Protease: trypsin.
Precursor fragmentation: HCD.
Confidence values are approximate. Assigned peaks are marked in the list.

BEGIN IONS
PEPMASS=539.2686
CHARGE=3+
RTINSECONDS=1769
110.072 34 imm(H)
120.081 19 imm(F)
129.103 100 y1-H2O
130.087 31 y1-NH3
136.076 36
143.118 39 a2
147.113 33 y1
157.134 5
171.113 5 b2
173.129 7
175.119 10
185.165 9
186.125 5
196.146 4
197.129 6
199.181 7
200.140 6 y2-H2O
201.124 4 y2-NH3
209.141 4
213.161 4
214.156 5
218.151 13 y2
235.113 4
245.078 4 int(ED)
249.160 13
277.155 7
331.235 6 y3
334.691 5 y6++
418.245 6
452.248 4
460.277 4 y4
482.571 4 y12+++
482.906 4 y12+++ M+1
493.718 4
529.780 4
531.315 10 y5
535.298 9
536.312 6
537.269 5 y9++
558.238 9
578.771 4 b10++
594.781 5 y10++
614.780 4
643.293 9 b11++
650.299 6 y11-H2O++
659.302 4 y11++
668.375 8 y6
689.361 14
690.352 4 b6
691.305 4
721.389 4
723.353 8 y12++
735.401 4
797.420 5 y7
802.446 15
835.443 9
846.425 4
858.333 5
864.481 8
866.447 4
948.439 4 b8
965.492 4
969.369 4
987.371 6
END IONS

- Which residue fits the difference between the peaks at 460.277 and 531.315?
  Here the gap is 71.038, a match for alanine (A) with its residue mass of 71.037.

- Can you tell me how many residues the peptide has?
  Number of residues: 14.

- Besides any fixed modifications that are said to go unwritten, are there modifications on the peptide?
  No modification to report.

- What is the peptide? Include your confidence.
  - GLKEDFEEHAELAK [very high, 99%]